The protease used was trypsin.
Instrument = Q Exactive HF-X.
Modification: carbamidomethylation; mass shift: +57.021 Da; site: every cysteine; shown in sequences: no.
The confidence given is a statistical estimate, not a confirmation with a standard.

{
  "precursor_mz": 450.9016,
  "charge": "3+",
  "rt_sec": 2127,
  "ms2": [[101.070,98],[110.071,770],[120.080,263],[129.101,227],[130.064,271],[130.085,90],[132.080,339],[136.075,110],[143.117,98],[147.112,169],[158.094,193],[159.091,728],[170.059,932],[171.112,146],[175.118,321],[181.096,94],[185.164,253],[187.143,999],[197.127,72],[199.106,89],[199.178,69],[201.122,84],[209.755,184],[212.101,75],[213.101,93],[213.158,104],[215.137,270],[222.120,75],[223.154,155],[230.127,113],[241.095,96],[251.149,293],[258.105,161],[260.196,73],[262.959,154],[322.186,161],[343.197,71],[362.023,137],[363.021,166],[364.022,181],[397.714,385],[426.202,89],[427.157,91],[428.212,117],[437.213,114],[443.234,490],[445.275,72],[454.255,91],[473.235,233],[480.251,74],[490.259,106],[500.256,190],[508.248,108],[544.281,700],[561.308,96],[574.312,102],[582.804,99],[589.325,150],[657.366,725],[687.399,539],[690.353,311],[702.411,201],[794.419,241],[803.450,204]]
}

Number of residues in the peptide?
The peptide is 12 residues long.

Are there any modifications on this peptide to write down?
No, nothing to report.

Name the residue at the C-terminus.
It is arginine (R).

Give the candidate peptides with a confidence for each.
WAADIHITPNGR, 0.99

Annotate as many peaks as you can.
imm(H): 110.07
y1-NH3+: 158.09
imm(W): 159.09
y1+: 175.12
y4++: 222.12
a2+: 230.13
int. AAD: 258.11
y7++: 397.71
y4-NH3+: 426.20
int. ADIH: 437.21
y4+: 443.23
y8++: 454.26
y5+: 544.28
y11++: 582.80
y6+: 657.37
y7+: 794.42

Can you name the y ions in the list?
y1, y4, y5, y6, y7, y8 and y11.

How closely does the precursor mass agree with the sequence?
Calculated m/z 450.9020 implies an error of -0.8 ppm.